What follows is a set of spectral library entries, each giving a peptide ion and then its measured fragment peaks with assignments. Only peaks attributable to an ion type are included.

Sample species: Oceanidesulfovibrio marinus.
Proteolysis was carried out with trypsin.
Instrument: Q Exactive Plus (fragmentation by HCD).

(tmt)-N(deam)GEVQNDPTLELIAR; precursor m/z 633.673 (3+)
BEGIN PEAKS
101.071 ... 29 <immonium Q>
102.055 ... 9 <immonium E>
158.092 ... 7 <y1-NH3>
171.113 ... 13 <PT-CO internal>
175.119 ... 47 <y1>
181.097 ... 12 <PT-H2O internal>
199.107 ... 16 <PT internal>
228.134 ... 8 <VQ internal>
230.077 ... 19 <ND internal>
230.170 ... 40 <tag ion>
243.109 ... 7 <QN internal>
243.133 ... 7 <LE internal>
246.156 ... 19 <y2>
345.196 ... 35 <b1>
358.135 ... 8 <QND internal>
359.239 ... 14 <y3>
402.218 ... 7 <b2>
456.779 ... 24 <y8^2>
472.325 ... 24 <y4>
503.264 ... 10 <a3>
531.260 ... 100 <b3>
630.329 ... 77 <b4>
714.451 ... 28 <y6>
758.386 ... 32 <b5>
815.499 ... 22 <y7>
872.426 ... 7 <b6>
894.541 ... 14 <y8-H2O>
912.550 ... 85 <y8>
987.457 ... 28 <b7>
1027.578 ... 8 <y9>
1141.621 ... 11 <y10>
END PEAKS
Conf.: very high, 99%

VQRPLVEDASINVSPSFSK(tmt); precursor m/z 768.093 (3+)
BEGIN PEAKS
120.081 ... 13 <immonium F>
157.097 ... 9 <SP-CO internal>
185.092 ... 19 <SP internal>
186.123 ... 11 <NV-CO internal>
201.123 ... 9 <SI internal>
214.118 ... 12 <NV internal>
228.134 ... 13 <b2>
230.170 ... 58 <tag ion>
315.165 ... 8 <SIN internal>
376.275 ... 65 <y1>
384.234 ... 11 <b3>
397.733 ... 43 <y5^2>
441.250 ... 12 <y6^2>
463.306 ... 41 <y2>
539.287 ... 18 <b10-H2O^2>
548.289 ... 12 <b10^2>
610.375 ... 24 <y3>
661.856 ... 7 <b12^2>
693.439 ... 12 <b6>
697.407 ... 27 <y4>
711.391 ... 9 <b13^2>
746.397 ... 14 <b14-NH3^2>
762.409 ... 9 <precursor-NH3^3>
794.460 ... 100 <y5>
881.492 ... 50 <y6>
937.513 ... 11 <b8>
980.557 ... 7 <y7>
1008.542 ... 8 <b9>
1077.569 ... 19 <b10-H2O>
1094.605 ... 7 <y8>
1095.579 ... 22 <b10>
1208.663 ... 9 <b11>
1322.701 ... 9 <b12>
END PEAKS
Conf.: very high, 99%